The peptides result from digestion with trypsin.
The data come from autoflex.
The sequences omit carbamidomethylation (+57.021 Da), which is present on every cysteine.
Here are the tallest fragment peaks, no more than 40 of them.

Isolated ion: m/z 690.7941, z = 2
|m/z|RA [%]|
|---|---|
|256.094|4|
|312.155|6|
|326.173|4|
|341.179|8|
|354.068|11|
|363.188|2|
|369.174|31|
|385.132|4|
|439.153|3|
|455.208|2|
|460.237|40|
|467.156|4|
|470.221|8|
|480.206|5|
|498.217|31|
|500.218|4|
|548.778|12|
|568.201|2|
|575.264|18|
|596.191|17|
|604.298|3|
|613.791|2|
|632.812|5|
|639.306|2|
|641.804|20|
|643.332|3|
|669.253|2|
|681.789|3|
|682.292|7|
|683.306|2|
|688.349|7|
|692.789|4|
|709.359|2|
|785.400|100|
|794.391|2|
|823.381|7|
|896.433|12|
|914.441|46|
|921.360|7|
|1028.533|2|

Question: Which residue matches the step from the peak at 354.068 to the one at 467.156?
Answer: The difference is 113.088, which corresponds to leucine or isoleucine (L/I), residue mass 113.084.

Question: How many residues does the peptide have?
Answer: Length: 12 residues.

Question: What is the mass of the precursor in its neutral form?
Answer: Neutral mass = 2 × (m/z − 1.00728) = 1379.574 Da.

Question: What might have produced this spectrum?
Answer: GES[Phospho]IEPLDPSEK
How sure: secure, 99%

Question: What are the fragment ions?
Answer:
363.19  y(3)
460.24  y(4)
575.26  y(5)
688.35  y(6)
785.40  y(7)
914.44  y(8)
354.07  b(3)
467.16  b(4)
596.19  b(5)
921.36  b(8)
896.43  y(8)-H2O
548.78  y(10)-H3PO4²⁺
256.09  b(3)-H3PO4
369.17  b(4)-H3PO4
498.22  b(5)-H3PO4
823.38  b(8)-H3PO4
439.15  a(4)
568.20  a(5)
641.80  precursor-H3PO4²⁺
681.79  precursor-H2O²⁺
682.29  precursor-NH3²⁺
455.21  int. EPLD

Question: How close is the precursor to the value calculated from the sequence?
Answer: Error -8.8 ppm vs. calculated m/z 690.8002.